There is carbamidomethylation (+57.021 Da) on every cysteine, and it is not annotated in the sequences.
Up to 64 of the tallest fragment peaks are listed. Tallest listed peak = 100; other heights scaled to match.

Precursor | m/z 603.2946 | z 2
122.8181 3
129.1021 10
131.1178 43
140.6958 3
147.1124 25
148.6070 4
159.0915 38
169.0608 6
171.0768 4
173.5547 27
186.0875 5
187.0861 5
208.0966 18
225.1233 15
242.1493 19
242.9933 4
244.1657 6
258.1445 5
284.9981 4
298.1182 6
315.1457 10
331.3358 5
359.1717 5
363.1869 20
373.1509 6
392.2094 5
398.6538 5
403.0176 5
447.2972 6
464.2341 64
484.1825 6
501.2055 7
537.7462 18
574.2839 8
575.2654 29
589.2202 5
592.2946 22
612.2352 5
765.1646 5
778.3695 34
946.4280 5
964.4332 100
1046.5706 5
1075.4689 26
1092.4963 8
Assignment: IQGEWQTSEK (99%)
Theoretical neutral mass: 1204.5724 Da | Error: +1.8 ppm | Bond coverage: 7 of 9 | Neutral mass: 1204.575 Da
Labelled peaks: 129.1021 [y1-H2O], 147.1124 [y1], 159.0915 [imm. W], 186.0875 [internal-QG], 225.1233 [b2-NH3], 242.1493 [b2], 258.1445 [y2-H2O], 315.1457 [internal-WQ], 363.1869 [y3], 373.1509 [internal-GEW], 464.2341 [y4], 501.2055 [internal-QGEW], 537.7462 [y9-H2O²⁺], 574.2839 [y5-H2O], 575.2654 [y5-NH3], 592.2946 [y5], 778.3695 [y6], 946.4280 [y8-H2O], 964.4332 [y8], 1075.4689 [y9-NH3], 1092.4963 [y9]

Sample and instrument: Proteolysis was carried out with trypsin. Instrument for these spectra: Orbitrap Fusion.